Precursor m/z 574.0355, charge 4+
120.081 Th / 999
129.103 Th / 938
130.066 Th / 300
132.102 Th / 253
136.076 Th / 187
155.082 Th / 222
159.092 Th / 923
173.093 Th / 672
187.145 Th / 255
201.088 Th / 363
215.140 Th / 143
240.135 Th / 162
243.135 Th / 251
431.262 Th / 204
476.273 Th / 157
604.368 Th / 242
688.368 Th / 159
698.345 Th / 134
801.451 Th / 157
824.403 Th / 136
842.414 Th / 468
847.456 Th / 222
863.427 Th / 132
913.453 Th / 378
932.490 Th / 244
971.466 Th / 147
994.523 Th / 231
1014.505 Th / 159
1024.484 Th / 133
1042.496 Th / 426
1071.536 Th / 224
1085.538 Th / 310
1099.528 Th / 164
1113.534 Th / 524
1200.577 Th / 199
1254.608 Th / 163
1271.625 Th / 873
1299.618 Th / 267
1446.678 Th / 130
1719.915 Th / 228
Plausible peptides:
1. AEQNRKDAEAWFNEKSKEL | 0.99
Modifications: none; Molecular formula: C99H153N29O34; Monoisotopic mass: 2292.1135 Da; Cleavages seen: 11 of 18; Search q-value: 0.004; Protein: Keratin, type I cytoskeletal 10 (KRT10, P13645); Species: Homo sapiens; Neutral mass: 2292.113 Da; Residues the ladder does not order: A1-E2, Q3-K6, N13-E14, S16-E18
Assignments: 120.081 imm F, 132.102 y1, 159.092 imm W, 173.093 a2, 201.088 b2, 243.135 b6 3+, 476.273 y4, 604.368 y5, 824.403 b7-H2O, 842.414 b7, 847.456 y7, 913.453 b8, 994.523 y8, 1014.505 a9, 1024.484 b9-H2O, 1042.496 b9, 1085.538 a10, 1113.534 b10, 1271.625 a11, 1299.618 b11, 1446.678 b12

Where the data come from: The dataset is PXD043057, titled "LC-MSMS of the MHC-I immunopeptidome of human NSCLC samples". The material is from Homo sapiens. Conditions of this sample: material: lung tumor tissue; clinical group: non-small cell lung carcinoma; extract: MHC class I immunoprecipitation (W6/32), eluted peptides. The samples were not digested with a protease. The measurements were made on orbitrap.